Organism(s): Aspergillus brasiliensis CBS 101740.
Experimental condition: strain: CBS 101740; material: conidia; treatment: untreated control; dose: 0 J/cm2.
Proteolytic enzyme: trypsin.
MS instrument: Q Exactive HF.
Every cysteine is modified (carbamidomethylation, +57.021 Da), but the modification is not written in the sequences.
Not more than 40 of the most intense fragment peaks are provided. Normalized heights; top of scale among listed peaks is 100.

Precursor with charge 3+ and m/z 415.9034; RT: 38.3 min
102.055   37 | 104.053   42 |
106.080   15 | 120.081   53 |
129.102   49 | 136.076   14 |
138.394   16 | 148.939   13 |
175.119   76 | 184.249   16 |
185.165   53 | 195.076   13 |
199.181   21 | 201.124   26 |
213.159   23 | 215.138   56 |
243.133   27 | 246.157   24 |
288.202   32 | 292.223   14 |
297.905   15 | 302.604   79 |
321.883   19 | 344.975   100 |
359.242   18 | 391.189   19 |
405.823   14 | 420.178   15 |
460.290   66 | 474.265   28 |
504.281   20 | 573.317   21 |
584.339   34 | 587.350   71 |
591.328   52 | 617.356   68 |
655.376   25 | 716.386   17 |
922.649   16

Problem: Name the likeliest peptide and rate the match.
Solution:
* KLLNDAMTLAR: 0.99

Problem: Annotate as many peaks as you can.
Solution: Imm-M = 104.053, y1 = 175.119, y2 = 246.157, y3 = 359.242, y4 = 460.290, y5-H2O = 573.317, b5 = 584.339, y5 = 591.328, b6 = 655.376

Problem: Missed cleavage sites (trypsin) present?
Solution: 1, namely after K1.

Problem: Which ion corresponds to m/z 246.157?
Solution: m/z 246.157 is identified as y2, representing the last 2 residues (AR), charge 1+.

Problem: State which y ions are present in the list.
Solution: y1, y2, y3, y4 and y5.

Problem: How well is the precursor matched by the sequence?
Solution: The m/z calculates to 415.9043, so the error is -2.2 ppm.